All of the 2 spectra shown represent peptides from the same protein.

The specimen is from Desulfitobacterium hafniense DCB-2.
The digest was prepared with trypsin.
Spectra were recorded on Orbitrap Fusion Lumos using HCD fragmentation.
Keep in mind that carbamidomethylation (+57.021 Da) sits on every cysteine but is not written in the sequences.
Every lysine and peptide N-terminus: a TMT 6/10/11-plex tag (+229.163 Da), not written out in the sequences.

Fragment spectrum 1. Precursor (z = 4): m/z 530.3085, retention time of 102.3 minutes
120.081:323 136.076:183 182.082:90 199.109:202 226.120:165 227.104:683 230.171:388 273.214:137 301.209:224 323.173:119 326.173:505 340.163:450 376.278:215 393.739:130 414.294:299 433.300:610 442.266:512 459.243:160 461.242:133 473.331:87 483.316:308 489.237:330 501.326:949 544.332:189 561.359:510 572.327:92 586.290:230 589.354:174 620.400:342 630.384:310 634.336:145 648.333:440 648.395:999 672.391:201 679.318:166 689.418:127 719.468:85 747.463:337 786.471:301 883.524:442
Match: AISFVPEVYPPQQGK
Estimated confidence: confident
Assigned peaks: 120.081 [Imm-F]; 136.076 [Imm-Y]; 199.109 [internal PE-CO]; 226.120 [internal PQ]; 227.104 [internal PE]; 230.171 [cleaved tag]; 273.214 [a1]; 301.209 [b1]; 323.173 [internal PPQ]; 326.173 [internal VPE]; 376.278 [y1]; 393.739 [y5++]; 414.294 [b2]; 433.300 [y2]; 442.266 [y6++]; 473.331 [a3]; 483.316 [b3-H2O]; 489.237 [internal PEVY]; 501.326 [b3]; 544.332 [y3-NH3]; 561.359 [y3]; 586.290 [internal PEVYP]; 620.400 [a4]; 630.384 [b4-H2O]; 648.395 [b4]; 672.391 [y4-NH3]; 689.418 [y4]; 719.468 [a5]; 747.463 [b5]; 786.471 [y5]; 883.524 [y6]

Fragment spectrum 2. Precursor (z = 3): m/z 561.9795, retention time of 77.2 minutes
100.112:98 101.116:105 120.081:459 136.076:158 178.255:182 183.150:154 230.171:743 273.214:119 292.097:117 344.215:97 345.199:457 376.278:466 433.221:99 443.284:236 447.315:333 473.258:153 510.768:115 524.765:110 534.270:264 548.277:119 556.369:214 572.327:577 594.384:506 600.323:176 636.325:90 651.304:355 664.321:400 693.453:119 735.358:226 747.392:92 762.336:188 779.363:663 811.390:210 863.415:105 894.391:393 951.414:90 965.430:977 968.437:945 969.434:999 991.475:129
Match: NVEM(diox)QQVFAK
Estimated confidence: fairly confident
Assigned peaks: 120.081 [Imm-F]; 230.171 [cleaved tag]; 344.215 [b1]; 376.278 [y1]; 443.284 [b2]; 447.315 [y2]; 572.327 [b3]; 594.384 [y3]; 693.453 [y4]; 735.358 [b4]; 863.415 [b5]; 991.475 [b6]

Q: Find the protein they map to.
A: Rubrerythrin (Dhaf_2235, B8FSQ7).

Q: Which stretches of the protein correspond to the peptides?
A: AISFVPEVYPPQQGK (52-66), NVEMQQVFAK (342-351).

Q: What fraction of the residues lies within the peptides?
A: Of 392 residues, they cover 25 (6%).